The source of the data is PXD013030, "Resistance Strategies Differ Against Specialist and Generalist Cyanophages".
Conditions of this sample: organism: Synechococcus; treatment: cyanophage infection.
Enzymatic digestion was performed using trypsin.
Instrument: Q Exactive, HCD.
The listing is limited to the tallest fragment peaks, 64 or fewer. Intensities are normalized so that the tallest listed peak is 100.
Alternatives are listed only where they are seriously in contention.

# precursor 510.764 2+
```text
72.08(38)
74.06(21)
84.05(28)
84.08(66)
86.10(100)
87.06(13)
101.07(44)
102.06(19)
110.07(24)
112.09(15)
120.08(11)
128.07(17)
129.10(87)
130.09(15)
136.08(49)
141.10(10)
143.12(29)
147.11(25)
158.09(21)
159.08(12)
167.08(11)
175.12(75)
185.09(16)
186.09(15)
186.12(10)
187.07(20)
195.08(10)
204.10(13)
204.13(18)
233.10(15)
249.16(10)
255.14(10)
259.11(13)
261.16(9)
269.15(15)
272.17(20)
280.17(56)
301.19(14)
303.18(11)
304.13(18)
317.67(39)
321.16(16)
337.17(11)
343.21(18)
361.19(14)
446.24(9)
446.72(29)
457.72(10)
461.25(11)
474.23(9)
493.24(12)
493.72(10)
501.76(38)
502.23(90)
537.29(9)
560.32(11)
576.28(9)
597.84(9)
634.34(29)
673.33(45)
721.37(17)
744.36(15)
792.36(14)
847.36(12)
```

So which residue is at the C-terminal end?
R, arginine.

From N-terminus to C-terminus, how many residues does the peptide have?
A total of 9 residues.

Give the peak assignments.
[(175.12, "y1"), (272.17, "y2"), (343.21, "y3"), (537.29, "y4"), (269.15, "y4(2+)"), (634.34, "y5"), (317.67, "y5(2+)"), (721.37, "y6"), (361.19, "y6(2+)"), (446.24, "y8(2+)"), (187.07, "b2"), (158.09, "y1-NH3"), (255.14, "y2-NH3"), (102.06, "a1"), (159.08, "a2"), (501.76, "precursor-H2O(2+)"), (84.05, "Imm-E-H2O"), (86.10, "Imm-L/I"), (110.07, "Imm-H"), (112.09, "Imm-R-NH3")]

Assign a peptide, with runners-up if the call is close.
EGLSPH(+57.02)APR
Match confidence: probable
Alternatives: none

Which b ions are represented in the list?
b2.